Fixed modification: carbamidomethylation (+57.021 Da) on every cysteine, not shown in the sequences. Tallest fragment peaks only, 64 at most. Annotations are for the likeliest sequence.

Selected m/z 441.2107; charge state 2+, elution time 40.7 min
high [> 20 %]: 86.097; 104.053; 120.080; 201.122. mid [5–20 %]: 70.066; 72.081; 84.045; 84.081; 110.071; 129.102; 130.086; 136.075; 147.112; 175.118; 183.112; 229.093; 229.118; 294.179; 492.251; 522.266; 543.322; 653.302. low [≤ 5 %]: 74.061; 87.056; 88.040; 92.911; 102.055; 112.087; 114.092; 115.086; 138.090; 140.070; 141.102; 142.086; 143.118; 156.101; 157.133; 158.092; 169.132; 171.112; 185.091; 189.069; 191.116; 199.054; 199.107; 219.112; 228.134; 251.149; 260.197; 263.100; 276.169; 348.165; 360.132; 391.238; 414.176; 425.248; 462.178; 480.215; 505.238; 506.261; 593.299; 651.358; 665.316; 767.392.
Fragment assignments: 147.112 y1 +K, 294.179 y2 +F, 522.266 y5 +GGN, 653.302 y6 +M, 229.118 b2 +DL, 129.102 y1-H2O, 130.086 y1-NH3, 276.169 y2-H2O, 505.238 y5-NH3, 88.040 a1, 201.122 a2, 189.069 int(MG), 229.093 int(GGN), 360.132 int(MGGN), 84.081 immonium K-NH3, 86.097 immonium L/I, 87.056 immonium N, 104.053 immonium M, 120.080 immonium F
What it could be:
- DLMGGNFK	98%
Formula: C38H60N10O12S; Precursor mass error: -5.0 ppm; Matched intensity: 65%; Bond coverage: 4 of 7; From protein: FeS cluster assembly protein (iscA, A0A0K2GJ83); Residues: 93-100; Measured neutral mass: 880.407 Da; Stretches of unproven order: D1-L2, G4-N6

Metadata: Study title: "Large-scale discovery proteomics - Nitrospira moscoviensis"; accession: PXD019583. The sample analysed here came from Nitrospira moscoviensis. The protease used was trypsin. Spectra were acquired on Q Exactive.